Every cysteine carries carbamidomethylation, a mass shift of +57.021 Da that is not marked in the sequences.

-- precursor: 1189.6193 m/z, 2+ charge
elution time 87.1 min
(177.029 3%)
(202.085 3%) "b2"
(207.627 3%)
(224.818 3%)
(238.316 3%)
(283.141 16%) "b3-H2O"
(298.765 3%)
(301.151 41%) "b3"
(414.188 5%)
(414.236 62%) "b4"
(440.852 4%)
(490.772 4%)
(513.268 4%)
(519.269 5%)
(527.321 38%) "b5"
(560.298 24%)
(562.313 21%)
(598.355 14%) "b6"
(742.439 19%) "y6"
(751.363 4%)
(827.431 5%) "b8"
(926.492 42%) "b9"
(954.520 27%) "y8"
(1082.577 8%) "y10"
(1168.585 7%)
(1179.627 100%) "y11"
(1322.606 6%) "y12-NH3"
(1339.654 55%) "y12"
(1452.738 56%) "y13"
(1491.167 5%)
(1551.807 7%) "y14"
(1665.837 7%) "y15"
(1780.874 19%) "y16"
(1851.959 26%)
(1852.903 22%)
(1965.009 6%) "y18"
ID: (carb)-GTVLLADNVICPGAPDFLAHVR
Confidence in the match: almost certain, 99%
Modifications: carbamylation on the N-terminus | Elemental formula: C105H168N30O31S | Calculated mass: 2377.2213 Da | Precursor mass error: +1.2 ppm | Matched intensity: 79% | Bonds covered: 13 of 21 | Measured neutral mass: 2377.224 Da

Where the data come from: Taxonomy: Homo sapiens. Conditions of this sample: strain: U2OS; treatment: hydroxyurea; time: 2 h; extract: His10-SUMO-2 conjugate purification (denaturing). Peptides were generated by digestion with trypsin. Ions fragmented via HCD.